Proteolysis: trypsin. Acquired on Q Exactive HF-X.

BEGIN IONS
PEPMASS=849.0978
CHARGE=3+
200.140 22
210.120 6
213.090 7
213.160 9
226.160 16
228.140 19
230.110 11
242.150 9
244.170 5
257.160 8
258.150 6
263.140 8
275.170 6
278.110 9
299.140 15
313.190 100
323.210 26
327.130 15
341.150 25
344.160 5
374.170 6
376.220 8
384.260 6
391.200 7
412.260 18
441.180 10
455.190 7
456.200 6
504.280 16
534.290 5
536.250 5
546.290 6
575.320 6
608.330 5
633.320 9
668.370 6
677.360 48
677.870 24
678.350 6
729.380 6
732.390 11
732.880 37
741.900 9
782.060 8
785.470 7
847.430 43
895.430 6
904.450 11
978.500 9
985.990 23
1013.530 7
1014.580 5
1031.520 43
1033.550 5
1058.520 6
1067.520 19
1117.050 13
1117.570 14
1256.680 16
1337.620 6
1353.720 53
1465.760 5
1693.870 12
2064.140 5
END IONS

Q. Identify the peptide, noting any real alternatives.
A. AIQVYYNPDQPPKPGMIEGATQK (firm)

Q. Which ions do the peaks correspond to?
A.
313.190,b3
1353.720,y13
677.360,y13^2
847.430,y16^2
1031.520,y10
732.880,y14-NH3^2
323.210,int(PPK)
985.990,y18^2
1067.520,y19^2
412.260,b4
504.280,y5
1256.680,y12
327.130,int(NPD)
1117.050,y20^2
1693.870,y16
732.390,y14-H2O^2
904.450,y17^2
441.180,int(YYN)
633.320,y6
242.150,int(IQ)
263.140,int(VY)
376.220,y3
257.160,y2-H2O
391.200,int(QVY)
455.190,int(NPDQ)
1058.520,y19-H2O^2
668.370,y13-H2O^2
575.320,b5
275.170,y2
258.150,y2-NH3
729.380,y7-NH3
384.260,a4

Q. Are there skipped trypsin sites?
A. Missed cleavages: none.